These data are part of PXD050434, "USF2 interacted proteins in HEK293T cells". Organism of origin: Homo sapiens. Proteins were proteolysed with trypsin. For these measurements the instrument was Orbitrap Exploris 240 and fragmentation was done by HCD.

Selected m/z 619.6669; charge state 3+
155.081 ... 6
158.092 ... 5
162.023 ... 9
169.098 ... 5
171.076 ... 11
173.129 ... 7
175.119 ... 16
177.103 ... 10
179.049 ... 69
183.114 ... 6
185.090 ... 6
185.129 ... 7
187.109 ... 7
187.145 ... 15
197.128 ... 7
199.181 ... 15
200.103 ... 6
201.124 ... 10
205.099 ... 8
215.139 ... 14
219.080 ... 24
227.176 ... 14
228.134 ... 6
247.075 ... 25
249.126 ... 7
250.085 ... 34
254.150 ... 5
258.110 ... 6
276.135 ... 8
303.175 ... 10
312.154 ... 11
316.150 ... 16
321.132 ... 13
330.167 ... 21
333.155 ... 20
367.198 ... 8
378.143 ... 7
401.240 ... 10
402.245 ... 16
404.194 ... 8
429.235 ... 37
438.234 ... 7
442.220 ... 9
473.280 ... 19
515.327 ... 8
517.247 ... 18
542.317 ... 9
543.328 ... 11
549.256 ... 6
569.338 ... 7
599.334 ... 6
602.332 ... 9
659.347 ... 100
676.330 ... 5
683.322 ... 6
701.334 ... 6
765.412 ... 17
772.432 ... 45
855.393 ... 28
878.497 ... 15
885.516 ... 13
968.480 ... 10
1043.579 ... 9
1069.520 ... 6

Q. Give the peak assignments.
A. y1-NH3+ at 158.092, y1+ at 175.119, b2+ at 219.080, int AVG at 228.134, int GEA at 258.110, y3+ at 303.175, y4+ at 402.245, y5+ at 473.280, b5+ at 517.247, y6+ at 602.332, y7+ at 659.347, b7-H2O+ at 683.322, b7+ at 701.334, y8+ at 772.432, y9+ at 885.516, y11+ at 1043.579

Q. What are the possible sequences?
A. MSQVAPSLSALIGEAVGAR (confidence 0.99)

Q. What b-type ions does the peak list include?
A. b2, b5 and b7.